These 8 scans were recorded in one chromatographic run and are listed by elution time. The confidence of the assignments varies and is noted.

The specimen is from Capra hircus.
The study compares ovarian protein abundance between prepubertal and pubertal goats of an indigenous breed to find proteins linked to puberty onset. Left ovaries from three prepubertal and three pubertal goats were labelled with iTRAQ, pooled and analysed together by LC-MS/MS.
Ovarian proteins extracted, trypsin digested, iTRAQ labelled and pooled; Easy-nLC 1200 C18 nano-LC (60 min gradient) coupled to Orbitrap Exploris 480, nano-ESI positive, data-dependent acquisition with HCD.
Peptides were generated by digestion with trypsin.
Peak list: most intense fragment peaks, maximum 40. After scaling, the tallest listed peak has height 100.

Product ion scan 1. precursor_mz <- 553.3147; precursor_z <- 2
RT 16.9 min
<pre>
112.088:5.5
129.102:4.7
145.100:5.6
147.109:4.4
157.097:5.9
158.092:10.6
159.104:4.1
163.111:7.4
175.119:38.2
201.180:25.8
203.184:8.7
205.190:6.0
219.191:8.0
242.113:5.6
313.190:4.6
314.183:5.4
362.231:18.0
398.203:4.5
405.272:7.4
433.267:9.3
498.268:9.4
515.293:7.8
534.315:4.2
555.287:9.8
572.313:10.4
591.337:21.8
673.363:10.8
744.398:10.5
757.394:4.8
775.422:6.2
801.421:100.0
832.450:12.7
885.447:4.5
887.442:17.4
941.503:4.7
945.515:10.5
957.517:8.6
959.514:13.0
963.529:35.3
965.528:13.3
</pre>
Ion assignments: 175.12 [y1], 515.29 [y5], 572.31 [y6], 673.36 [y7], 744.40 [y8], 362.23 [b1], 433.27 [b2], 534.32 [b3], 591.34 [b4], 775.42 [b6], 832.45 [b7], 158.09 [y1-NH3], 314.18 [y3-NH3], 498.27 [y5-NH3], 555.29 [y6-NH3], 405.27 [a2], 242.11 [int. GP[Oxidation]A], 112.09 [imm. R-NH3]
Leading candidate: [iTRAQ8plex]-GATGP[Oxidation]AGVR
Confidence: fair

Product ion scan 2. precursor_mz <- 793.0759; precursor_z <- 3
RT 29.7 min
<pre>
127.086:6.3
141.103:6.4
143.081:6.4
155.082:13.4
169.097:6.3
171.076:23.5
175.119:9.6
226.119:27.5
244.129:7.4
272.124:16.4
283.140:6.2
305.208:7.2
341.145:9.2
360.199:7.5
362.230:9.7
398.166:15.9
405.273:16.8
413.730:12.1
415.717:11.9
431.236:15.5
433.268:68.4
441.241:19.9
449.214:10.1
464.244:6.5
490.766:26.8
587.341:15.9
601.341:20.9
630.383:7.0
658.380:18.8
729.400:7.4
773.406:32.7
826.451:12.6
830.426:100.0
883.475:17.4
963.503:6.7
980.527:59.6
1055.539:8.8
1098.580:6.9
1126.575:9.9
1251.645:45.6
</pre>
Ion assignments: 175.12 [y1], 360.20 [y3], 431.24 [y4], 601.34 [y6], 729.40 [y7], 826.45 [y8], 413.73 [y8++], 883.48 [y9], 980.53 [y10], 490.77 [y10++], 1251.65 [y13], 362.23 [b1], 433.27 [b2], 587.34 [b4], 658.38 [b5], 773.41 [b6], 830.43 [b7], 1055.54 [b10], 1126.58 [b11], 963.50 [y10-NH3], 405.27 [a2], 630.38 [a5], 1098.58 [a11], 127.09 [int. PG-CO], 141.10 [int. AP-CO], 143.08 [int. P[Oxidation]G-CO], 155.08 [int. PG], 169.10 [int. AP], 171.08 [int. P[Oxidation]G], 226.12 [int. PQ], 272.12 [int. P[Oxidation]GT], 283.14 [int. GPQ], 341.15 [int. PGAD], 398.17 [int. PGADG]
Leading candidate: [iTRAQ8plex]-GAPGADGPAGAP[Oxidation]GTPGPQGIAGQR
Confidence: fair

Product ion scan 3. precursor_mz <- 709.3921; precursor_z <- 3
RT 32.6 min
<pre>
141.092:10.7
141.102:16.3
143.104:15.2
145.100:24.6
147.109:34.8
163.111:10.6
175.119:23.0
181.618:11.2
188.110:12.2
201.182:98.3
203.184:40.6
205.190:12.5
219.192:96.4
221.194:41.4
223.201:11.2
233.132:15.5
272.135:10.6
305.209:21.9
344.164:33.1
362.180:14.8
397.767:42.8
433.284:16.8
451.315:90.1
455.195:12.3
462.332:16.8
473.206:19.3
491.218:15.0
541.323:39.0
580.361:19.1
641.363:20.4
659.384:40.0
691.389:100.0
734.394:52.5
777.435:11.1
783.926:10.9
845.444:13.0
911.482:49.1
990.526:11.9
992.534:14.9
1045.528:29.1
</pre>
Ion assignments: 175.12 [y1], 659.38 [y6], 845.44 [y8], 1045.53 [y10], 541.32 [b4++], 641.36 [b6++], 734.39 [b8++], 783.93 [b9++], 272.14 [y2-NH3], 305.21 [intact tag]
Leading candidate: [iTRAQ8plex]-K[iTRAQ8plex]ATD[Carbamidomethyl]AEADVASLNR
Confidence: speculative

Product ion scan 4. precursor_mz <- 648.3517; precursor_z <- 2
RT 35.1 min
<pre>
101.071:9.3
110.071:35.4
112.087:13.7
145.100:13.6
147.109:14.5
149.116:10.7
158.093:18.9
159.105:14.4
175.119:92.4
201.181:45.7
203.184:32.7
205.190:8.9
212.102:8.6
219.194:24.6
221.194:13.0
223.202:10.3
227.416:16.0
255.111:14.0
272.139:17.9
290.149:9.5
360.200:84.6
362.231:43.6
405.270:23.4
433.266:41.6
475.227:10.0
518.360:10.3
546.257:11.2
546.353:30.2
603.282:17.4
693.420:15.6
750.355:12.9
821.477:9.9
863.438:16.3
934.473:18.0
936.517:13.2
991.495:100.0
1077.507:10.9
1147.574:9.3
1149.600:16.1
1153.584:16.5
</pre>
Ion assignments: 175.12 [y1], 360.20 [y3], 475.23 [y4], 546.26 [y5], 603.28 [y6], 750.36 [y7], 863.44 [y8], 934.47 [y9], 362.23 [b1], 433.27 [b2], 546.35 [b3], 693.42 [b4], 821.48 [b6], 936.52 [b7], 158.09 [y1-NH3], 272.14 [y2-NH3], 405.27 [a2], 518.36 [a3], 112.09 [imm. R-NH3]
Leading candidate: [iTRAQ8plex]-GALFGAN[Deamidated]ANR
Confidence: good
PTMs: an iTRAQ 8-plex tag on the N-terminus and deamidation on N7; Calculated mass: 1294.6937 Da; Error: -3.7 ppm; Intensity explained: 54%; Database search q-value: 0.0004; From protein: ATPase H+ transporting V1 subunit E1 (ATP6V1E1, A0A8C2SGD5)

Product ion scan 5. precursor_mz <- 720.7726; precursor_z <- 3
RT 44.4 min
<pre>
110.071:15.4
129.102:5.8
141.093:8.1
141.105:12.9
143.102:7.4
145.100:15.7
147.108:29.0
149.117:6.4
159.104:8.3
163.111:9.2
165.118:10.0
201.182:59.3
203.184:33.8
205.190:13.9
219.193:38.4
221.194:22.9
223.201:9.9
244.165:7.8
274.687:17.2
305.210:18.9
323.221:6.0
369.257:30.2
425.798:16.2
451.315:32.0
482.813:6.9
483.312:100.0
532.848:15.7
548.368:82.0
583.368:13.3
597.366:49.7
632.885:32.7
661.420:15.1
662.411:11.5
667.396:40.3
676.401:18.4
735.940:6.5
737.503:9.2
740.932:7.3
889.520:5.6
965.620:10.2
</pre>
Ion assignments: 451.32 [y1], 548.37 [y2], 274.69 [y2++], 737.50 [b1], 369.26 [b1++], 425.80 [b2++], 965.62 [b3], 483.31 [b3++], 532.85 [b4++], 597.37 [b5++], 632.89 [b6++], 676.40 [b7++], 667.40 [b7-H2O++], 740.93 [b8-H2O++], 305.21 [intact tag]
Leading candidate: [iTRAQ8plex]-K[iTRAQ8plex]LDVEASFLPK[iTRAQ8plex] isolated at M+1
Confidence: firm
PTMs: an iTRAQ 8-plex tag on the N-terminus, an iTRAQ 8-plex tag on K1 and an iTRAQ 8-plex tag on K11; Calculated mass: 2158.3130 Da; Intensity explained: 56%; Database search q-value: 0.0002

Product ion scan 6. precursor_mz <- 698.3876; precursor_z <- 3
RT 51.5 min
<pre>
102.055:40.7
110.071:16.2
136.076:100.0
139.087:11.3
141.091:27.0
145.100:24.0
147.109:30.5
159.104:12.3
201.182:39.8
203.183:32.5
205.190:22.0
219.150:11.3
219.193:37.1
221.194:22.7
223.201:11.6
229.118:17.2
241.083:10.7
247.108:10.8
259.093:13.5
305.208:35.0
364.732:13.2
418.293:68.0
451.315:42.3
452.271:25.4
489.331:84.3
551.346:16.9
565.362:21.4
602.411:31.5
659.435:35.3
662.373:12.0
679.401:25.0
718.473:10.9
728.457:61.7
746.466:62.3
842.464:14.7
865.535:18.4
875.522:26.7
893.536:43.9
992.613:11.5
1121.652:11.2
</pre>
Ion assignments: 451.32 [y1], 565.36 [y2], 679.40 [y3], 842.46 [y4], 418.29 [b1], 489.33 [b2], 602.41 [b3], 659.44 [b4], 746.47 [b5], 893.54 [b6], 992.61 [b7], 1121.65 [b8], 662.37 [y3-NH3], 728.46 [b5-H2O], 875.52 [b6-H2O], 718.47 [a5], 865.54 [a6], 229.12 [int. VE], 241.08 [int. EE-H2O], 259.09 [int. EE], 102.06 [imm. E], 136.08 [imm. Y]
Leading candidate: [iTRAQ8plex]-LALGSFVEEYNNK[iTRAQ8plex] isolated at M+1
Confidence: firm
PTMs: an iTRAQ 8-plex tag on the N-terminus and an iTRAQ 8-plex tag on K13; Calculated mass: 2091.1462 Da; Intensity explained: 66%; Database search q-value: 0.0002

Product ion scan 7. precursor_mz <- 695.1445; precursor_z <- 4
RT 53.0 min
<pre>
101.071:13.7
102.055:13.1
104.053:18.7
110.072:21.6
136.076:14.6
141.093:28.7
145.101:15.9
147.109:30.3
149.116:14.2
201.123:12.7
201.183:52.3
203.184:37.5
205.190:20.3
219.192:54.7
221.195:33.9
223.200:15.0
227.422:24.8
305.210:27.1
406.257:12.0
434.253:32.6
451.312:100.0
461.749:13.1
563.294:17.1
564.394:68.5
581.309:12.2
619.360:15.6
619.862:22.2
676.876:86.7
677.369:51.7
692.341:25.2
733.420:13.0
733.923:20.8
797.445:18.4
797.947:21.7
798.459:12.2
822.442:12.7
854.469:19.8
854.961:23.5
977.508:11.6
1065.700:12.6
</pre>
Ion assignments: 451.31 [y1], 564.39 [y2], 434.25 [b1], 563.29 [b2], 692.34 [b3], 619.36 [b5++], 676.88 [b6++], 733.42 [b7++], 797.45 [b8++], 854.47 [b9++], 977.51 [b11++], 406.26 [a1], 101.07 [imm. Q], 102.06 [imm. E], 104.05 [imm. M], 305.21 [intact tag], 619.86 [b5++ isotope], 733.92 [b7++ isotope], 797.95 [b8++ isotope]
Leading candidate: [iTRAQ8plex]-EEELK[iTRAQ8plex]DIQNMN[Deamidated]FLLK[iTRAQ8plex]
Confidence: speculative
Also possible: [iTRAQ8plex]-EEELK[iTRAQ8plex]DIQNMNFLLK[iTRAQ8plex] isolated at M+1 - speculative; [iTRAQ8plex]-EEELK[iTRAQ8plex]DIQN[Deamidated]MNFLLK[iTRAQ8plex] - speculative
Deamidation and a 13C precursor both add about 1 Da.
From protein: Kinectin 1 (KTN1, A0A452G2D4)

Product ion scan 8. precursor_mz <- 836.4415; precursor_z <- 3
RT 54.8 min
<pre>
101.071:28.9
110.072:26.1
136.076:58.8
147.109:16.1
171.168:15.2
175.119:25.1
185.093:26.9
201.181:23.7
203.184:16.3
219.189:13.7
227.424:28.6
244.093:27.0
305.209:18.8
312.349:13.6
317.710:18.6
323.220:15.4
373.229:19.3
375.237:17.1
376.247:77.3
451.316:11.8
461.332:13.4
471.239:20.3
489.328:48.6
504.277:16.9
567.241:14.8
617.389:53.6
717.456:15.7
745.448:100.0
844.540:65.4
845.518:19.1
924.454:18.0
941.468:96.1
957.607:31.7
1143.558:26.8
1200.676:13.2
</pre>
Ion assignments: 175.12 [y1], 375.24 [y3], 504.28 [y4], 941.47 [y8], 471.24 [y8++], 1143.56 [y10], 376.25 [b1], 489.33 [b2], 617.39 [b3], 745.45 [b4], 957.61 [b6], 1200.68 [b8], 924.45 [y8-NH3], 461.33 [a2], 717.46 [a4], 244.09 [int. QD], 567.24 [int. PPNEE], 101.07 [imm. Q], 136.08 [imm. Y]
Leading candidate: [iTRAQ8plex]-ALQQVIQDYTTPPNEELSR isolated at M+1
Confidence: firm
PTMs: an iTRAQ 8-plex tag on the N-terminus; Calculated mass: 2505.3018 Da; Intensity explained: 67%; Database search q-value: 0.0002; From protein: Translation initiation factor eIF2B subunit delta (EIF2B4, A0A8C2P2C5)